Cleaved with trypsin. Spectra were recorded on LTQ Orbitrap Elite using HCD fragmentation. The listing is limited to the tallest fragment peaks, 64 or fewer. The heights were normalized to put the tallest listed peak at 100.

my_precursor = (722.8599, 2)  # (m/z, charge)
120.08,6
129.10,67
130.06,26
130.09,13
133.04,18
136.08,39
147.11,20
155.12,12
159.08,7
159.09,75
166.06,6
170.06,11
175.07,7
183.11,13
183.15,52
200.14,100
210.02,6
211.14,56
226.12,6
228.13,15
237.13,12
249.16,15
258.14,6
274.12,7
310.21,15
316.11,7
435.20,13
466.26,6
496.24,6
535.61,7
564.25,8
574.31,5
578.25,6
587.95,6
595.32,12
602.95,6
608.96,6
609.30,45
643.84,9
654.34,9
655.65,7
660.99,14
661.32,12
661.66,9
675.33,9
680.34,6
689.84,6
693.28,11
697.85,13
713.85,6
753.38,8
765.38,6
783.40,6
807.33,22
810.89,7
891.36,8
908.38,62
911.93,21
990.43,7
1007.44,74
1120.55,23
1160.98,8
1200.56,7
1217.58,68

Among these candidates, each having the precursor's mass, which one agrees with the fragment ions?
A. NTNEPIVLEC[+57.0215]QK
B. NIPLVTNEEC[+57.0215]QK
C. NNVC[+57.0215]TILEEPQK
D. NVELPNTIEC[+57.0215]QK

The peptide is NIPLVTNEEC[+57.0215]QK (B). Series b and y, matched ions: 3 for A, 10 for B, 1 for C and 3 for D.

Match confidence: high, 99%
Fragment ions: 147.11 (y1 +K), 435.20 (y3 +C[+57.0215]Q), 564.25 (y4 +E), 693.28 (y5 +E), 807.33 (y6 +N), 908.38 (y7 +T), 1007.44 (y8 +V), 1217.58 (y10 +PL), 609.30 (y10^2), 228.13 (b2 +NI), 129.10 (y1-H2O), 130.09 (y1-NH3), 258.14 (y2-NH3), 891.36 (y7-NH3), 1200.56 (y10-NH3), 200.14 (a2), 713.85 (parent-H2O^2), 183.15 (internal-IP-CO), 211.14 (internal-IP), 310.21 (internal-PLV), 654.34 (internal-PLVTNE), 133.04 (Imm-C(cam))